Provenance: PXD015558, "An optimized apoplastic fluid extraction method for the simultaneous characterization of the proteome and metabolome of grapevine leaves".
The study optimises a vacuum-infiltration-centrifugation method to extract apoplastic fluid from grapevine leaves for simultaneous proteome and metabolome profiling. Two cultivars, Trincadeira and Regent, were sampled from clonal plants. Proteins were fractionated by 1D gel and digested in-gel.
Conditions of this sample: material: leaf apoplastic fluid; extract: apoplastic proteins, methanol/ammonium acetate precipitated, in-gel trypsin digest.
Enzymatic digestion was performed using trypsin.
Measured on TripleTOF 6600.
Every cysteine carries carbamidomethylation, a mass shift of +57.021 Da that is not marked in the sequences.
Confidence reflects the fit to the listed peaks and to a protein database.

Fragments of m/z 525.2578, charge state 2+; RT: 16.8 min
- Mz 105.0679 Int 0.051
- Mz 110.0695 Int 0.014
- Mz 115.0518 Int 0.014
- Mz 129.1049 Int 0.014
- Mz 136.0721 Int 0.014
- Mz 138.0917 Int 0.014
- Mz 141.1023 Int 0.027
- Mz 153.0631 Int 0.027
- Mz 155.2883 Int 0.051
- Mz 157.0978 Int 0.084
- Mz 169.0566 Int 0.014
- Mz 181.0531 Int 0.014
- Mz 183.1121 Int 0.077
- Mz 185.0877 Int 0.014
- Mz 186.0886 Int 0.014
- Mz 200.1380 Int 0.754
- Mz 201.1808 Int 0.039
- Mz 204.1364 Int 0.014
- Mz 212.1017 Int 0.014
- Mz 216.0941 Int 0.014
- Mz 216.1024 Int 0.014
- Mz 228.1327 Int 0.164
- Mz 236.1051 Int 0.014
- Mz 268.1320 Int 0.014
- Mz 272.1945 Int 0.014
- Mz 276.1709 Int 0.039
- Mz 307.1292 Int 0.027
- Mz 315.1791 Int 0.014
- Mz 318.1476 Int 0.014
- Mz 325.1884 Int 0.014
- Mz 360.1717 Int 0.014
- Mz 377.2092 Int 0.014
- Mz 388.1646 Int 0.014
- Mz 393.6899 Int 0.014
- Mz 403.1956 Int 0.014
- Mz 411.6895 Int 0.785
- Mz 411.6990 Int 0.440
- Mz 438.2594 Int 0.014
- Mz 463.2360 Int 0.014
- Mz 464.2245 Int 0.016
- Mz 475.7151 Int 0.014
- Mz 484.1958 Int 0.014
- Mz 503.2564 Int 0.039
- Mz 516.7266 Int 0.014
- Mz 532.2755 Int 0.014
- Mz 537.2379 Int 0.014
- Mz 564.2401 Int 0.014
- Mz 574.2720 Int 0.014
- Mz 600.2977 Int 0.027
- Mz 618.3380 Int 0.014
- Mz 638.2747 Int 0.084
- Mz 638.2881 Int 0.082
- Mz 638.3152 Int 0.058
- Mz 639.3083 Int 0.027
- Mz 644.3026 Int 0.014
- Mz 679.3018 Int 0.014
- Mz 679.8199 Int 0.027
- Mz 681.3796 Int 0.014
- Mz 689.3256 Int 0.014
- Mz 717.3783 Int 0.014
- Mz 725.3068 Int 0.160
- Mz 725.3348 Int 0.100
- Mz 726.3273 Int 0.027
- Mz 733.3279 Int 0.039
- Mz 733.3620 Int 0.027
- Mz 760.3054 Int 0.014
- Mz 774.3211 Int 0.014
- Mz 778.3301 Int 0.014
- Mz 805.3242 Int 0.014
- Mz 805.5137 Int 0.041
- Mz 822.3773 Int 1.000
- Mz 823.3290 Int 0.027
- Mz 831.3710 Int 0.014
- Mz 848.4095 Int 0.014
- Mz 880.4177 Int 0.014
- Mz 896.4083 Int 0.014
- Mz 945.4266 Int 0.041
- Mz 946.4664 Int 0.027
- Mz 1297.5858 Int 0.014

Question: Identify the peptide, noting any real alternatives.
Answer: NLPSTCTTR (secure)

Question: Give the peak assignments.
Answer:
157.0978: int PS-CO
185.0877: int PS
200.1380: a2
228.1327: b2
276.1709: y2
325.1884: b3
360.1717: y3-NH3
377.2092: y3
411.6895: y7²⁺
516.7266: prec-NH3²⁺
537.2379: y4
638.2881: y5
725.3348: y6
726.3273: y6+i
774.3211: b7
805.3242: y7-NH3
822.3773: y7

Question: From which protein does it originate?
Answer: Pectin acetylesterase (VitviT2T_009700, A0ABY9C6F9), residues 250 to 258 (other genes whose proteins hold it: 2).

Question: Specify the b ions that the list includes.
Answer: b2, b3 and b7.